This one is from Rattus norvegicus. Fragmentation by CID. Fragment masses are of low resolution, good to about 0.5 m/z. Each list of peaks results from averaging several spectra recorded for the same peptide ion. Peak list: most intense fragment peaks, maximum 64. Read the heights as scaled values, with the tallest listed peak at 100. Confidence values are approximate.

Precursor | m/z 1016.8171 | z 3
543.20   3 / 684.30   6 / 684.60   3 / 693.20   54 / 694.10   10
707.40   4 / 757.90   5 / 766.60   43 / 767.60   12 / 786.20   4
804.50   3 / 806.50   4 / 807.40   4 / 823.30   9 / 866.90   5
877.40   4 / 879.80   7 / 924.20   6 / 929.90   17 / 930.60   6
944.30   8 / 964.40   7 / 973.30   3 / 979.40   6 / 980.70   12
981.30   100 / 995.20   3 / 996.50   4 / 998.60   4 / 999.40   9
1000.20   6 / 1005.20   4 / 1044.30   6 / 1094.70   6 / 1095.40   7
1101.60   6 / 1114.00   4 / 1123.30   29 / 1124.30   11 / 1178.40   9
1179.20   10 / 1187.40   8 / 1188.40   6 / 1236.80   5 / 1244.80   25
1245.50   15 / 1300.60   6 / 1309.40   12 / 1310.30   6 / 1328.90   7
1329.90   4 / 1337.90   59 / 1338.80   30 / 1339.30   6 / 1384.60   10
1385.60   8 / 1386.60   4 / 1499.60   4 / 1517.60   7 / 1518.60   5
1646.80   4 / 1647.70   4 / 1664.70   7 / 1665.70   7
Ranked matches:
1) GGFLGEDQGTAEELLFPSVHSAVETAC[Carbamidomethyl]AR, probability 0.99
Modifications: carbamidomethylation on C27 | Molecular formula: C131H202N36O46S | Calculated mass: 3047.4295 Da | Share of listed intensity explained: 50% | Bonds covered: 15 of 28 | Order not fixed by the main ion series: G1-F3, T10-L14, P17-V19, E24-R29
Assignments:
y25^2: 1337.90
y13^2: 693.20
y14^2: 766.60
y21^2: 1123.30
y23^2: 1244.80
y26^3: 929.90
y24^2: 1309.40
y13: 1384.60
y15^2: 823.30
y18-H2O^2: 999.40
y22-H2O^2 or y22-NH3^2: 1178.40
y22^2: 1187.40
y13 isotope: 1385.60
b16: 1664.70
b15: 1517.60
y9: 964.40
b16 isotope: 1665.70
y10: 1101.60
y20^2: 1094.70
b15 isotope: 1518.60
y7: 806.50
y6: 707.40
b16-H2O: 1646.80
b15-H2O: 1499.60
y8: 877.40